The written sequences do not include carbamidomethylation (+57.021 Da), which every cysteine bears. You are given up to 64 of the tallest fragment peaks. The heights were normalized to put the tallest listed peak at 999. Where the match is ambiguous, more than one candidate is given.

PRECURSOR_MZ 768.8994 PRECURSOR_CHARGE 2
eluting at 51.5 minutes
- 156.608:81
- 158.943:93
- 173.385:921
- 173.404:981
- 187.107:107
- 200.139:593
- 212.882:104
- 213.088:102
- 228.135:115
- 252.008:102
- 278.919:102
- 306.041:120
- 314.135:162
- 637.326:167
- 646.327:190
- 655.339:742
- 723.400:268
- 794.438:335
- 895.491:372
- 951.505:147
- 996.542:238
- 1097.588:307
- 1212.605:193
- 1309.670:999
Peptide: unassigned
Measured neutral mass: 1535.784 Da

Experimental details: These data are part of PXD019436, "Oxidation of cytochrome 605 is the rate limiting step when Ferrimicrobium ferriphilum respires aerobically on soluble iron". The specimen is from Ferrimicrobium acidiphilum DSM 19497. Experimental condition: run type: fraction series; strain: DSM 19497; material: cells; fraction: basic reverse phase fraction 07. Protease used: trypsin. Acquisition details: instrument Orbitrap Fusion, fragmentation HCD.